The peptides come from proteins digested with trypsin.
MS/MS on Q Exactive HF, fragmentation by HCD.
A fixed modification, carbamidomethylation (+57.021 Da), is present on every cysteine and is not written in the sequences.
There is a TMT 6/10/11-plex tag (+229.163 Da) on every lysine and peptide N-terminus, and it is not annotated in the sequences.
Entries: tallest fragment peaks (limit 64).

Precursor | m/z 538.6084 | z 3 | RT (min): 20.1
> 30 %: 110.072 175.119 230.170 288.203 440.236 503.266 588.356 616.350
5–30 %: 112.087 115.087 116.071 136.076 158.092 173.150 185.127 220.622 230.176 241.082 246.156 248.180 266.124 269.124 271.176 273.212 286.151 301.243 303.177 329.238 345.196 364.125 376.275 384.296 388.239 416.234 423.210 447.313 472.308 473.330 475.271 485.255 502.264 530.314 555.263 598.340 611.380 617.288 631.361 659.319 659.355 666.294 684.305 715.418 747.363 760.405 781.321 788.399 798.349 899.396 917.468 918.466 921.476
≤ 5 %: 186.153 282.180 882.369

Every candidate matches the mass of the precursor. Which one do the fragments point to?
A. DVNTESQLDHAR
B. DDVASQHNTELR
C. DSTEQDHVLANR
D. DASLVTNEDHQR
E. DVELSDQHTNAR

Answer D: DASLVTNEDHQR.

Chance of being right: 0.99
Marked peaks: Imm-H (110.072); Imm-R-NH3 (112.087); y1-NH3 (158.092); y1 (175.119); y3 2+ (220.622); cleaved tag (230.170); int. HQ (266.124); y2-NH3 (286.151); y2 (303.177); b1 (345.196); a2 (388.239); b2 (416.234); y3-NH3 (423.210); y3 (440.236); a3 (475.271); b3-H2O (485.255); b3 (503.266); y4 (555.263); a4 (588.356); b4-H2O (598.340); b4 (616.350); y5-H2O (666.294); y5 (684.305); b5 (715.418); y6-NH3 (781.321); y6 (798.349); y7-NH3 (882.369); y7 (899.396)